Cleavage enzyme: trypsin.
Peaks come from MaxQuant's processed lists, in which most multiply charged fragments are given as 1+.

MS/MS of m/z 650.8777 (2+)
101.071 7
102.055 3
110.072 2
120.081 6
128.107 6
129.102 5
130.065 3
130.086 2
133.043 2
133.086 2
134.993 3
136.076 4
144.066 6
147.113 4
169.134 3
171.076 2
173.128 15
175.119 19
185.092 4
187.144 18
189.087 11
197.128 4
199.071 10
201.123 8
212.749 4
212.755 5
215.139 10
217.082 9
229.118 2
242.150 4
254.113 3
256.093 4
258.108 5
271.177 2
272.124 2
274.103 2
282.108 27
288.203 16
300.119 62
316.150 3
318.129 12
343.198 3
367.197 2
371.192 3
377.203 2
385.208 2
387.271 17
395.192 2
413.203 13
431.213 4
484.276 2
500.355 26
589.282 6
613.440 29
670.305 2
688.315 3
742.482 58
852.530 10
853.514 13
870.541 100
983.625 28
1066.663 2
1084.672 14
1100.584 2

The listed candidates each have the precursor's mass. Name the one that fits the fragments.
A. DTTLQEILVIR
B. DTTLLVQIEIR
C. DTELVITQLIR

DTTLQEILVIR, candidate A. Matched b and y ions by option: 13 for A, 8 for B and 4 for C.

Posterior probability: 99%
Labelled peaks:
101.071 imm. Q
102.055 imm. E
175.119 y1
187.144 int(TL-CO)
189.087 a2
197.128 int(TL-H2O)
199.071 b2-H2O
215.139 int(TL)
217.082 b2
242.150 int(LQ)
258.108 int(QE)
271.177 y2-NH3
288.203 y2
300.119 b3-H2O
318.129 b3
343.198 int(TLQ)
371.192 int(LQE)
387.271 y3
413.203 b4-H2O
431.213 b4
484.276 int(LQEI)
500.355 y4
613.440 y5
670.305 b6-H2O
688.315 b6
742.482 y6
852.530 y7-H2O
853.514 y7-NH3
870.541 y7
983.625 y8
1066.663 y9-H2O
1084.672 y9